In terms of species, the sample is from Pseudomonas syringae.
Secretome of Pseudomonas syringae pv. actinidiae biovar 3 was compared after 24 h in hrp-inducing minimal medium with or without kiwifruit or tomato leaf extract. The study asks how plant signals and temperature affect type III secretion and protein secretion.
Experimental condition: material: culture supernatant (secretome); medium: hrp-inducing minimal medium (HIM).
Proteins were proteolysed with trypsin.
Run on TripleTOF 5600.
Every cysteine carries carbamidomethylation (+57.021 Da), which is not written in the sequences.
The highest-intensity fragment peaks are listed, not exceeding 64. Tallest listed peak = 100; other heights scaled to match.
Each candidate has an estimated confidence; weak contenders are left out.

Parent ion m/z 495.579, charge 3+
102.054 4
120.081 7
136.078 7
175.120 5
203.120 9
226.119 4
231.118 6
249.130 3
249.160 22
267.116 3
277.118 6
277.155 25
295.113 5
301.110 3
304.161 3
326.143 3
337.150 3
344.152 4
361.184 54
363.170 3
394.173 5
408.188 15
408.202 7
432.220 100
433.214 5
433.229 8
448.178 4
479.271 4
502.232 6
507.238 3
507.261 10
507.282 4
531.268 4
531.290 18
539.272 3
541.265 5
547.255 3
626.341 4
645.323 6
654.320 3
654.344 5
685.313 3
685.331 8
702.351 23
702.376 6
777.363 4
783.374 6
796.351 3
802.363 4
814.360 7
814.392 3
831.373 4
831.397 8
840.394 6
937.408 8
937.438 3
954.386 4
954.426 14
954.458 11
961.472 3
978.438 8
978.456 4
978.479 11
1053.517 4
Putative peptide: LYMVFEGNVAGER [99%]
Calculated mass: 1483.7129 Da
Backbone bonds with an ion: 11 of 12
Precursor neutral mass: 1483.715 Da
Residues the ladder does not order: L1-Y2
Peak assignments: y_1 (175.120) | y_2 (304.161) | y_3 (361.184) | y_4 (432.220) | y_5 (531.290) | y_6 (645.323) | y_7 (702.351) | y_8 (831.397) | y_9 (978.456) | y_10++ (539.272) | b_2 (277.155) | b_3 (408.202) | b_4 (507.261) | b_5 (654.344) | b_6 (783.374) | b_7 (840.394) | b_8 (954.426) | b_9 (1053.517) | y_3-NH3 (344.152) | y_7-NH3 (685.331) | y_8-NH3 (814.360) | b_8-NH3 (937.408) | a_2 (249.160) | a_4 (479.271) | a_5 (626.341) | internal MV-CO (203.120) | internal MV (231.118) | internal YM-CO (267.116) | internal FE (277.118) | internal YM (295.113) | Imm-E (102.054) | Imm-F (120.081) | Imm-Y (136.078)